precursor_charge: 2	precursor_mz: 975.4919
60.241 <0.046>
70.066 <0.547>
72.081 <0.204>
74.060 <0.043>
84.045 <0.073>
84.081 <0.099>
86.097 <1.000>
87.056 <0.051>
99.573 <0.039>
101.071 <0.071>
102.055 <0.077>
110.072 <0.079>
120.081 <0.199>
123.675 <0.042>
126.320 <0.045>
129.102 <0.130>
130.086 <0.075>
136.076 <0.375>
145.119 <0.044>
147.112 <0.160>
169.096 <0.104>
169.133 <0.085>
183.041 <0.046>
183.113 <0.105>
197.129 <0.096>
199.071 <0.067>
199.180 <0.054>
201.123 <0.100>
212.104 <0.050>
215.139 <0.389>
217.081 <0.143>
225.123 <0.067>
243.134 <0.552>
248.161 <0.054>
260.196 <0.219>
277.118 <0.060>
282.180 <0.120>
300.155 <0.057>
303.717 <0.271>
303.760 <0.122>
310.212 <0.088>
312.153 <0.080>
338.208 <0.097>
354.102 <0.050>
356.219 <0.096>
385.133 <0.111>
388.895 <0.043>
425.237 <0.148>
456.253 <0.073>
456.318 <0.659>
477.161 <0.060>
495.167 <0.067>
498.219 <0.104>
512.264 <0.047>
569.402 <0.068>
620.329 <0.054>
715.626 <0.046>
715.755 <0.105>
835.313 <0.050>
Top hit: ELLSEYDFPGDDIPVIK, probability 0.90
Modified residues: none; Precursor error: +1.2 ppm; Cleavages seen: 6 of 16; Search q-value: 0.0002; Protein match: Elongation factor Tu (tuf, A0A3F3H228); Protein's organism: Fructobacillus tropaeoli; Precursor neutral mass: 1948.969 Da
Peak annotations: 70.066: imm P; 72.081: imm V; 84.045: imm E-H2O; 84.081: imm K-NH3; 86.097: imm L/I; 102.055: a(1)+; 120.081: imm F; 129.102: y(1)-H2O+; 130.086: y(1)-NH3+; 136.076: imm Y; 147.112: y(1)+; 169.133: int(PV-CO); 183.113: int(LS-H2O); 197.129: int(PV); 199.071: int(SE-H2O); 201.123: int(LS); 215.139: a(2)+; 217.081: int(SE); 225.123: b(2)-H2O+; 243.134: b(2)+; 260.196: y(2)+; 310.212: int(IPV); 338.208: b(3)-H2O+; 356.219: b(3)+; 385.133: int(PGDD); 425.237: b(4)-H2O+; 456.318: y(4)+; 498.219: int(PGDDI); 569.402: y(5)+

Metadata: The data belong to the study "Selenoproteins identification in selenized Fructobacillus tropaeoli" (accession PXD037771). The sample material stems from Fructobacillus tropaeoli. Experimental condition: strain: CRL 2034; material: cell-free extract; medium: MRSf; time: 24 h growth; extract: size-exclusion chromatography selenium peak fraction, trypsin digest. Enzymatic digestion was performed using trypsin. The spectra come from Q Exactive HF, and fragmentation was by HCD.